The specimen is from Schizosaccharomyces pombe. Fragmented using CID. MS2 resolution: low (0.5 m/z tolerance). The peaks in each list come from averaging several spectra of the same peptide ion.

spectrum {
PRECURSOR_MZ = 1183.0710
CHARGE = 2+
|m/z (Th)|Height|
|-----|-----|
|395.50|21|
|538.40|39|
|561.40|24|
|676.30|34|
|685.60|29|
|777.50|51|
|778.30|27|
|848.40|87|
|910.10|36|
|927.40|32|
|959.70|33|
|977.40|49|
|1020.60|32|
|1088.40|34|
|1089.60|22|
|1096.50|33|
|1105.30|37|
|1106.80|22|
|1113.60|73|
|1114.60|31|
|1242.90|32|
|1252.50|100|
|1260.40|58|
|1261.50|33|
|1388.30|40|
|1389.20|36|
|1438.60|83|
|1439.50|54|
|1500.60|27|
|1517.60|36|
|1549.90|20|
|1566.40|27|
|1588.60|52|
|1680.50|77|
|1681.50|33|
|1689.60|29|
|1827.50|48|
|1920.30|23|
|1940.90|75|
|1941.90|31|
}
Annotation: y5+ (561.40), y6+ (676.30), y7+ (777.50), y8+ (848.40), y9+ (977.40), y10+ (1105.30), y11+ (1252.50), y12+ (1438.60), y13+ (1566.40), y14+ (1680.50), y15+ (1827.50), y16+ (1940.90), y17++ (1020.60), b5+ (538.40), b6+ (685.60), b8+ (927.40), b9+ (1113.60), b10+ (1260.40), b12+ (1517.60), b13+ (1588.60), b14+ (1689.60), b9-NH3+ (1096.50), b12-NH3+ (1500.60), b9+ iso1 (1114.60), b10+ iso1 (1261.50), y12+ iso1 (1439.50), y14+ iso1 (1681.50), y16+ iso1 (1941.90)
Peptide call: DPLVLFNQWFQEATDDEGIK
Estimated confidence: 99%
Alternatives: -
Modifications: none
Bonds covered: 13 of 19
Protein match: Probable pyridoxamine 5'-phosphate oxidase (SPAC1093.02, Q9UTQ1)
Location: 35-54
Taxon: Schizosaccharomyces pombe
Order taken from the database: D1-L3, D16-K20